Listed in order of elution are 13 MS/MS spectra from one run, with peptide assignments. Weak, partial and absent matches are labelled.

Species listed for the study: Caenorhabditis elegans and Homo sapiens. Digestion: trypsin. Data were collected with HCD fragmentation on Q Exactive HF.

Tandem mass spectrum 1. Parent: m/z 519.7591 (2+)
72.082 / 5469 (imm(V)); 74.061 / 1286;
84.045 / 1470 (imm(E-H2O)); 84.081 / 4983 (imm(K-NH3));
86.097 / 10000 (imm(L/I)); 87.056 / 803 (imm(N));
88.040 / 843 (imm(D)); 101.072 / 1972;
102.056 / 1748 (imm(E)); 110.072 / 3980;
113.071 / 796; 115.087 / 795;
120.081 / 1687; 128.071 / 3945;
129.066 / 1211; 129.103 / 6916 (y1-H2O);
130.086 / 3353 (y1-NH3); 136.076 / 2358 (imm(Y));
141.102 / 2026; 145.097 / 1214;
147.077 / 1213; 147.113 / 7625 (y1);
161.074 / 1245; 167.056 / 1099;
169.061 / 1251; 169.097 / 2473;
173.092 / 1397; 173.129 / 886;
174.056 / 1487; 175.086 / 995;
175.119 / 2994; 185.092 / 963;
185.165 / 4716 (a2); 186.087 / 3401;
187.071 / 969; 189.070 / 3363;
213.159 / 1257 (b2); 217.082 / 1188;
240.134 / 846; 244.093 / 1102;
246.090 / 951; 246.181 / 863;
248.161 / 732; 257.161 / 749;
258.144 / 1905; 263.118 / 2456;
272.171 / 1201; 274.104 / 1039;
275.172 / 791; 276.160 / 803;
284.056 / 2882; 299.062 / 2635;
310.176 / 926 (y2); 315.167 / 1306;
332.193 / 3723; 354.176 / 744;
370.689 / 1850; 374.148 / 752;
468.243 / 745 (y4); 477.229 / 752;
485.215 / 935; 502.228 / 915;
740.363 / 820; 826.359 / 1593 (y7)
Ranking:
1. VLNDESAYK - low, 60%

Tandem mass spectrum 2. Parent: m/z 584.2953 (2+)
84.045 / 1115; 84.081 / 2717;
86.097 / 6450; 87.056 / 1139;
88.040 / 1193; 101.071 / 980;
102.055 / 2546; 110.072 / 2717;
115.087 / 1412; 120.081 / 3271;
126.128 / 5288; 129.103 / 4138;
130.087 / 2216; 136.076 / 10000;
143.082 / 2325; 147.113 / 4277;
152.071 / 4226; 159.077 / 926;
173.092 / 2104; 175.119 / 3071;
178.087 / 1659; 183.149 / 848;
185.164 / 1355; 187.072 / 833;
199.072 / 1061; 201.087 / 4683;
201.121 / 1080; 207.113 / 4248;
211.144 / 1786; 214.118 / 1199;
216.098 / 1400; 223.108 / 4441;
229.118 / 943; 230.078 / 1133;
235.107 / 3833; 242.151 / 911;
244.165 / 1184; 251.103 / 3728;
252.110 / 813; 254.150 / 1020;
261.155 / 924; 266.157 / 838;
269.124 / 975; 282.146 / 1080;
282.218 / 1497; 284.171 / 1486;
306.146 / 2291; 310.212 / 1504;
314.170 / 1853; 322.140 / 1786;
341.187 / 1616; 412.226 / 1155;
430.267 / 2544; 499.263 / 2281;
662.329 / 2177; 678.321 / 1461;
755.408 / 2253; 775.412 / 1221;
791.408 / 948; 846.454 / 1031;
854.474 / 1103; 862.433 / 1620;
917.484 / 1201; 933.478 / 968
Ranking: no reliable match

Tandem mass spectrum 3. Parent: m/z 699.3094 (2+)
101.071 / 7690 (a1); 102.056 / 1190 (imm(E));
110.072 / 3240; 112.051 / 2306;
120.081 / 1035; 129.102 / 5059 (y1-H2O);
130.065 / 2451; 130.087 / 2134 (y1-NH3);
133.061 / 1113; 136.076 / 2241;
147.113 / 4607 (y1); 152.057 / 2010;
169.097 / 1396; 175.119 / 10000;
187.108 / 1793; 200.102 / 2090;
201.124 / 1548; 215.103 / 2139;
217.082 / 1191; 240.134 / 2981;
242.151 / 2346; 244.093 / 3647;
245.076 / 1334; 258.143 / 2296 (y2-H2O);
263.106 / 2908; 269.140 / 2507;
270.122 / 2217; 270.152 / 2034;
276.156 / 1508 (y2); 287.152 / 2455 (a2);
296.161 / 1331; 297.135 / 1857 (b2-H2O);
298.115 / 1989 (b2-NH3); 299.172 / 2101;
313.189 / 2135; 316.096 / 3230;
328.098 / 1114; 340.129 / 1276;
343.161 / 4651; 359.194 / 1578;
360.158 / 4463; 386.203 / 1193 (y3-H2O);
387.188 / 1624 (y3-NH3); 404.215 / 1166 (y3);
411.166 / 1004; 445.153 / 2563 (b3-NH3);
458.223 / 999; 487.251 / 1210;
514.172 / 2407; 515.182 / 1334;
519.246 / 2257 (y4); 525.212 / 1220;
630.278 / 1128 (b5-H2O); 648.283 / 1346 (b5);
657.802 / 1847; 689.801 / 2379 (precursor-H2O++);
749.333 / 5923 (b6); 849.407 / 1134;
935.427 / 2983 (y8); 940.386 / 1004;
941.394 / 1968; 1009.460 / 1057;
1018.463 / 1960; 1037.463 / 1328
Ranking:
1. QWM(ox)SVTEDQEK via the M+1 peak - high, 99%

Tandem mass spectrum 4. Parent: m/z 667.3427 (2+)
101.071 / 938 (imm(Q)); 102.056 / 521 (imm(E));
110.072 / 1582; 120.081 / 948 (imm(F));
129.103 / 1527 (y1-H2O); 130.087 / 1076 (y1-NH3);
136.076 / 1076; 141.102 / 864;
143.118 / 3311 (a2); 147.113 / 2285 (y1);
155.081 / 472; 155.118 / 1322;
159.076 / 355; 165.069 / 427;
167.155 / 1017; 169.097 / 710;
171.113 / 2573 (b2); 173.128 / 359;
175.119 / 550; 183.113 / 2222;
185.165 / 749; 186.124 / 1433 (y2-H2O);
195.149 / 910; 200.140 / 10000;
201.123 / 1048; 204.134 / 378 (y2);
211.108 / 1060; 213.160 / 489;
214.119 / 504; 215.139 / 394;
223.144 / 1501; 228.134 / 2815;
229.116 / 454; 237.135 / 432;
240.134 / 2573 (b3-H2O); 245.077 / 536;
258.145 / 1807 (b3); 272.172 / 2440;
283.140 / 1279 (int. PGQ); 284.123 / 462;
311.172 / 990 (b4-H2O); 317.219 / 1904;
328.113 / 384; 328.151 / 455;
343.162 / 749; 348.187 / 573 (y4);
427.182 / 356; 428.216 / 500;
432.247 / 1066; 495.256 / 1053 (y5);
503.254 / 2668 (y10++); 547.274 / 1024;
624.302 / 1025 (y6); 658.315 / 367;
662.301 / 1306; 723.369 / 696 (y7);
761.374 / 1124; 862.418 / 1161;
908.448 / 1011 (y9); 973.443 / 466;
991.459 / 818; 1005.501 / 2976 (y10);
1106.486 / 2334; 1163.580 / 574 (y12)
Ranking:
1. AVSAPGQVEFGSGK - high, 99%

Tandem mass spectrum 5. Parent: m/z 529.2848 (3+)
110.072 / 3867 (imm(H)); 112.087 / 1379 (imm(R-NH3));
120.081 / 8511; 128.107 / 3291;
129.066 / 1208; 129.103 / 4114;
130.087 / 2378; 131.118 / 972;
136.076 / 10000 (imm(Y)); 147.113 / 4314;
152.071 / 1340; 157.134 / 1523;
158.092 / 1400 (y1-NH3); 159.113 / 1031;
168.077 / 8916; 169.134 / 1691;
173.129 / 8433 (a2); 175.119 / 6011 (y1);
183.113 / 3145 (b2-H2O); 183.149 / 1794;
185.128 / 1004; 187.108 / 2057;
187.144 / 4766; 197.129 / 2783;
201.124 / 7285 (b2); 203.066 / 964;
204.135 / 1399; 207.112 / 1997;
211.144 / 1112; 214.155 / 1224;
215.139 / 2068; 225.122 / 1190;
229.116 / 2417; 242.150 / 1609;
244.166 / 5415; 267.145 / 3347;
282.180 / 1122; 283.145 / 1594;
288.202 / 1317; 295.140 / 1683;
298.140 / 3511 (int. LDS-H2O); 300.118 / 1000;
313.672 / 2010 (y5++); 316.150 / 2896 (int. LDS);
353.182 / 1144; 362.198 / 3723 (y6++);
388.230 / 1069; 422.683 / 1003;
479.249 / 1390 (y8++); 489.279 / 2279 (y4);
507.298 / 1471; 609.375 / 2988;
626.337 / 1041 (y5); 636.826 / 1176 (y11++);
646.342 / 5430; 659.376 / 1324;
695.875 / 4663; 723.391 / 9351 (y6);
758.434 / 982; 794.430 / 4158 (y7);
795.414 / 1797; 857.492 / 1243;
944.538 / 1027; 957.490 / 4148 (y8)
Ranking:
1. VTLDSLYAPHAGK(cm)R - medium, 70%

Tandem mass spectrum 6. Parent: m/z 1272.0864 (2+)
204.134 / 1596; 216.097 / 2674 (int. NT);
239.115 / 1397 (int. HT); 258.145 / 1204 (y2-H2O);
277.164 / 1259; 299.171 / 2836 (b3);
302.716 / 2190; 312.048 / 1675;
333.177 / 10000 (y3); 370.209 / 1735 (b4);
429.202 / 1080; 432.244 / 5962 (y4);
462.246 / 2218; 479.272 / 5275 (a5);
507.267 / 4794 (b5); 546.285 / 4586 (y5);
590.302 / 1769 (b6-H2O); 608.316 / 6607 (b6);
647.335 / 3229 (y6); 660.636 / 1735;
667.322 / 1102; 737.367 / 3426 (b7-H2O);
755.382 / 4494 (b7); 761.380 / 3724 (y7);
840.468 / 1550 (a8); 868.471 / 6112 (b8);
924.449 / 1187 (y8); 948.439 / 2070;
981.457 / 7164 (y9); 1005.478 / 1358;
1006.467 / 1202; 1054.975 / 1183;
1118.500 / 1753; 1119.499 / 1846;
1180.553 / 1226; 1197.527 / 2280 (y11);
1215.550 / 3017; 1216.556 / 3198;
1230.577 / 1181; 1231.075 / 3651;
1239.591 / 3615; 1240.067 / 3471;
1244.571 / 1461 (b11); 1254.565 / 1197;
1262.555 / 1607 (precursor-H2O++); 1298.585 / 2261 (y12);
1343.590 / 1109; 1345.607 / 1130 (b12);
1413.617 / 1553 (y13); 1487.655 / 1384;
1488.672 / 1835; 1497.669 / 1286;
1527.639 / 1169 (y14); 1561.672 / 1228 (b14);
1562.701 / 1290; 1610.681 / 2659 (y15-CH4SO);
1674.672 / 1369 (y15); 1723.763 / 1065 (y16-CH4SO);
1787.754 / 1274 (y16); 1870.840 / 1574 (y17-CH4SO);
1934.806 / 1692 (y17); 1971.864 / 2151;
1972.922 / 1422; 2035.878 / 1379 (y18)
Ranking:
1. LANAHTFIM(ox)NDTTDGYNTNVGEK via the M+1 peak - high, 99%

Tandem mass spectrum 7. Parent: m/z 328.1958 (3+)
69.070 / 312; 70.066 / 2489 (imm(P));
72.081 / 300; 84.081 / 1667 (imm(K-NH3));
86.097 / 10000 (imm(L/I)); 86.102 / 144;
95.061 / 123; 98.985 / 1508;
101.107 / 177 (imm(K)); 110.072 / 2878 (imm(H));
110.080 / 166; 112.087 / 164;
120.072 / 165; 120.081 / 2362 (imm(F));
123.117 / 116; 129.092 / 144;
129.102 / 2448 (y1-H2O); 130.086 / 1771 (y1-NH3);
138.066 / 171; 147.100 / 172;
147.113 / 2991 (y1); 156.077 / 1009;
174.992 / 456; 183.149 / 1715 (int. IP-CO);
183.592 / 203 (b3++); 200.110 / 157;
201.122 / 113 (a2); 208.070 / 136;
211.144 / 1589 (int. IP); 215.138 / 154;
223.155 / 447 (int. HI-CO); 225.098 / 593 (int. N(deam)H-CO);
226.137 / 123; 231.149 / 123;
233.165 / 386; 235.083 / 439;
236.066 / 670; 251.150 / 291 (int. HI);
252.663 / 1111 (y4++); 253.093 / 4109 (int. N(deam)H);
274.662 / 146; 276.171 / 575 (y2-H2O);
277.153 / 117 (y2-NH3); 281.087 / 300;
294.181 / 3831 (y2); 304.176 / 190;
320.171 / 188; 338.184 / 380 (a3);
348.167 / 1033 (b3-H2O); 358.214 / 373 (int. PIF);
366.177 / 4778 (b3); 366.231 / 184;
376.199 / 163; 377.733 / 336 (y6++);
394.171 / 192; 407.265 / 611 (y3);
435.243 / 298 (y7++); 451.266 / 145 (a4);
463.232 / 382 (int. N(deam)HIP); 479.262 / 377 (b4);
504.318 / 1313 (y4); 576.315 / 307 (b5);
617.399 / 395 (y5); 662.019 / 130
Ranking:
1. LN(deam)HIPIFK - high, 99%

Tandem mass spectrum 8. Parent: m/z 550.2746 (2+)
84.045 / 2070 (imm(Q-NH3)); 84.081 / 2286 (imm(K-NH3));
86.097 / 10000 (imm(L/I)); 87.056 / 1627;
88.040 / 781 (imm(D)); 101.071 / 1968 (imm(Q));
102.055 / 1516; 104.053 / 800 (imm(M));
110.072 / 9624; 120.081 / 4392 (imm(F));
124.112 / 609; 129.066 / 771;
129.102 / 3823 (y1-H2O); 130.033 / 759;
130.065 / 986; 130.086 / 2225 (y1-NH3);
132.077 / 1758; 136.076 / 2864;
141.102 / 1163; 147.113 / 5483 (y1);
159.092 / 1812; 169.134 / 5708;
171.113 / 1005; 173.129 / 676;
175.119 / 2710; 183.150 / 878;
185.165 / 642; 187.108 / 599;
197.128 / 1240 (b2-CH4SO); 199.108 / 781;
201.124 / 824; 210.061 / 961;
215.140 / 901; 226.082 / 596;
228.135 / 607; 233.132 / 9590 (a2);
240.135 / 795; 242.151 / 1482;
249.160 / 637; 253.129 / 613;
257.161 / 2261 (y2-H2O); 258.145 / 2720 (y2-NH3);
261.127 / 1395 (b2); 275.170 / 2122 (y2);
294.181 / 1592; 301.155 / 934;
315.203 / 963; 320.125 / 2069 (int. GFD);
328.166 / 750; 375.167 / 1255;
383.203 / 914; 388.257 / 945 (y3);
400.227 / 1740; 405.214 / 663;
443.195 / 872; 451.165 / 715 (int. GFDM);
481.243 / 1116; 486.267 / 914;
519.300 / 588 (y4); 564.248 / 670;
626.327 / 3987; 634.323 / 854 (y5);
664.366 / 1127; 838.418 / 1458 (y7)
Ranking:
1. M(ox)IGFDMIQK via the M+1 peak - high, 99%

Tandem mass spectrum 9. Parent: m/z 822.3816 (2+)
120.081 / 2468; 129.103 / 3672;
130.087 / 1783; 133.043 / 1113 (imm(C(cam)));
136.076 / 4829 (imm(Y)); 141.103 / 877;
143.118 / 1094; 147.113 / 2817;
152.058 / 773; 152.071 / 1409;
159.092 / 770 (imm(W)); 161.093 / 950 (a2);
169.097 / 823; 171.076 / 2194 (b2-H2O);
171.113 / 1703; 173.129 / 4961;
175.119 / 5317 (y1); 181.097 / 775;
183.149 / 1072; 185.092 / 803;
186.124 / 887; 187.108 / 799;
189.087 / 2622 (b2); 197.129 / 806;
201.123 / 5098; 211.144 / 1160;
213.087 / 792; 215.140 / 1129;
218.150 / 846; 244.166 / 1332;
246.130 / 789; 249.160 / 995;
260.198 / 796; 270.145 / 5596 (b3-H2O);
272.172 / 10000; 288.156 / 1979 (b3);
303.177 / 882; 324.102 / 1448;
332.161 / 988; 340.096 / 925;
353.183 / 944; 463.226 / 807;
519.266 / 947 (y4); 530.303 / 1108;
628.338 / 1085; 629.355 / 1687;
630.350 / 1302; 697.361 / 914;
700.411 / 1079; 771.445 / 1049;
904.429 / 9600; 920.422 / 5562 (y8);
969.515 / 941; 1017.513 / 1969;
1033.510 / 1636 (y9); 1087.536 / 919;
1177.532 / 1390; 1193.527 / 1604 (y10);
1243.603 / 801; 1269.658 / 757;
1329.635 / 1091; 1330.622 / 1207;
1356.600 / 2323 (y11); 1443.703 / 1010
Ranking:
1. TSVYC(cam)LP(ox)SSNSWAR - low, 55%
2. TSVYC(cam)LPSSNSW(ox)AR - very low, 15%
Localization is not certain.

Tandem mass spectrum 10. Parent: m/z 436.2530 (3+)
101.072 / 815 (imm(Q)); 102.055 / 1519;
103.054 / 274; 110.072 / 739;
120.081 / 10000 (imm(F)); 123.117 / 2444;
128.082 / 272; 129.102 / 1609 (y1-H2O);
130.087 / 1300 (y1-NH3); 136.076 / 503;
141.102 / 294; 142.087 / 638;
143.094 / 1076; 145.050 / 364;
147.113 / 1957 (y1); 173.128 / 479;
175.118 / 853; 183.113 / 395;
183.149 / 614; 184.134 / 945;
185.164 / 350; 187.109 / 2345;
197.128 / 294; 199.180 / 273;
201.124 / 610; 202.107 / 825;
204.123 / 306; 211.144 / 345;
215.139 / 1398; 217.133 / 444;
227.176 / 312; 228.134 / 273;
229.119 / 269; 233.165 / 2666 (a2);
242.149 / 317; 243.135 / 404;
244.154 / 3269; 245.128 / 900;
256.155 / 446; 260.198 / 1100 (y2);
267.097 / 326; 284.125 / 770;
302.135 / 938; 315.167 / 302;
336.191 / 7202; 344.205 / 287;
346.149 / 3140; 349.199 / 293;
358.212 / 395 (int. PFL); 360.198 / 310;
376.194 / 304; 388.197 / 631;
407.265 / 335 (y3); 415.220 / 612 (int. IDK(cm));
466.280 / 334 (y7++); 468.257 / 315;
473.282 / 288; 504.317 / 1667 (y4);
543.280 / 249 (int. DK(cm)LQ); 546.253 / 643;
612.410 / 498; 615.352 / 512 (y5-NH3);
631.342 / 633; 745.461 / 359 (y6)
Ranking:
1. FIDK(cm)LQPFLK - medium, 75%

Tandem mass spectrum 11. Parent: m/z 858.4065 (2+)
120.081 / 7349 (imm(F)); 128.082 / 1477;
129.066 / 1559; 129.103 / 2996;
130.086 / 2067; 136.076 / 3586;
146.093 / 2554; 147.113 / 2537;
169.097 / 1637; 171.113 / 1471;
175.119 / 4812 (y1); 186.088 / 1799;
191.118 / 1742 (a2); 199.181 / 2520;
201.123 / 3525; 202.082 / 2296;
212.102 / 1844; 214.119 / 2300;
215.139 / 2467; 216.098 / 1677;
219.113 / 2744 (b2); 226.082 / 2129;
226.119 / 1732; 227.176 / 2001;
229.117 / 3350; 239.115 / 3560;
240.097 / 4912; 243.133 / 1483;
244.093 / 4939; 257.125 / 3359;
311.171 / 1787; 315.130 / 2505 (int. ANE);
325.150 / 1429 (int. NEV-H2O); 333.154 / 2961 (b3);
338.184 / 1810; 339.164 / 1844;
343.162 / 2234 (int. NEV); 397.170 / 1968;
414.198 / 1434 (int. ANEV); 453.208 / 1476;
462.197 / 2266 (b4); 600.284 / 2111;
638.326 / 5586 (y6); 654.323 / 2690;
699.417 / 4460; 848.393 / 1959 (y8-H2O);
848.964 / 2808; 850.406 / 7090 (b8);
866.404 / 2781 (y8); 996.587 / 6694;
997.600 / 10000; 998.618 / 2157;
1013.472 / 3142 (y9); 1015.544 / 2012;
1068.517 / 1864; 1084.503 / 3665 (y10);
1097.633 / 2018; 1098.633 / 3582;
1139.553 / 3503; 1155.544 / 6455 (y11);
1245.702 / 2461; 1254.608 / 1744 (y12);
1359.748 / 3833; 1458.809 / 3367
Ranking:
1. FANEVAAFP(ox)DFGTTGR - very low, 30%

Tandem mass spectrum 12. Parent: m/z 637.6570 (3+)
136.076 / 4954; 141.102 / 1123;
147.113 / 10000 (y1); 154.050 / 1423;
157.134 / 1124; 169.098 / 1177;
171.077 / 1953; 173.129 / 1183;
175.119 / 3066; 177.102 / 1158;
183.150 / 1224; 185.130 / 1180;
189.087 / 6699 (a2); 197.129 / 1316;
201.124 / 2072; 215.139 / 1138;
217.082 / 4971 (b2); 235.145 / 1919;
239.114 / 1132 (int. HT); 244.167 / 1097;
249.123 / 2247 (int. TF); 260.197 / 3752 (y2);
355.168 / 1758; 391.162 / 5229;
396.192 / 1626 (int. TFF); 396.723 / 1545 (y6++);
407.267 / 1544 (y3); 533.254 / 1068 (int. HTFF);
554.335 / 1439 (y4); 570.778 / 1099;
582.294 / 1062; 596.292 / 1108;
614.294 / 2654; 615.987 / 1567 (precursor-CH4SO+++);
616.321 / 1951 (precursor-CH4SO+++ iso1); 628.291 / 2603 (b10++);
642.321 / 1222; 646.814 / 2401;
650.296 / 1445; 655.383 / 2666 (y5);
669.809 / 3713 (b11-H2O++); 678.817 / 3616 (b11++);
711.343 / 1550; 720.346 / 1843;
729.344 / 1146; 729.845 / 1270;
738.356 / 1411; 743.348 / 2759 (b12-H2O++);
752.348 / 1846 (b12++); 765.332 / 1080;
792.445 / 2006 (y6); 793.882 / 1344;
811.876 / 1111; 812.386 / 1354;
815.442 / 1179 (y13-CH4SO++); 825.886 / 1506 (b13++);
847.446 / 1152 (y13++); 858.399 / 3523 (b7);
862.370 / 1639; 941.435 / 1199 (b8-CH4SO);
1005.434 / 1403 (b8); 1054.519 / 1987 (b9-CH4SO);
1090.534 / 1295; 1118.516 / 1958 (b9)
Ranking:
1. SEEQRLDM(ox)LHTFFLK via the M+1 peak - high, 99%

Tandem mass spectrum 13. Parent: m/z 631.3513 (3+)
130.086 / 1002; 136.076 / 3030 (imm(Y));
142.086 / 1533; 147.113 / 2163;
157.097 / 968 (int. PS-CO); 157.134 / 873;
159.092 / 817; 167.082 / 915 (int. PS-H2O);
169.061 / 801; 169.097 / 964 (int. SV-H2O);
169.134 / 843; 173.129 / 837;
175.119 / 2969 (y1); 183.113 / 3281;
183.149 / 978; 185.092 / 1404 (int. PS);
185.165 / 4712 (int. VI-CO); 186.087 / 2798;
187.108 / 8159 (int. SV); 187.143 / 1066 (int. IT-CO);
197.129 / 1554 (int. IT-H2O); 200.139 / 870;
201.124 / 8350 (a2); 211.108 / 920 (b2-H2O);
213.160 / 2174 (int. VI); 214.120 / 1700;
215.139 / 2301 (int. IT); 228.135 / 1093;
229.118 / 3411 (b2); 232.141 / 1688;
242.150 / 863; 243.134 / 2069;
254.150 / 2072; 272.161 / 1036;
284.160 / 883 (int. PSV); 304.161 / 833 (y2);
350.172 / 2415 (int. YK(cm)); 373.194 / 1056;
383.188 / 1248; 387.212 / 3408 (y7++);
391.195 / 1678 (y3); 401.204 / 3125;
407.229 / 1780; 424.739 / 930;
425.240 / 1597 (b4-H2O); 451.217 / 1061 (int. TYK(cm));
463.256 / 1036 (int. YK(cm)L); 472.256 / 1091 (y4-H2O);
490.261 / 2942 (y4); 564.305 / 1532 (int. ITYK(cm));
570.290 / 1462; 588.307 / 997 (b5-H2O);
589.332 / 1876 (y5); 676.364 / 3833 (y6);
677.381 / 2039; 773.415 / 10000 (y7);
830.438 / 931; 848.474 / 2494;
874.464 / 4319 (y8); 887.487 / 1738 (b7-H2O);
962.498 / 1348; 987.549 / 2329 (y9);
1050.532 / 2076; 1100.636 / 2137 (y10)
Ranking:
1. EVITYK(cm)LITPSVVSER - medium, 75%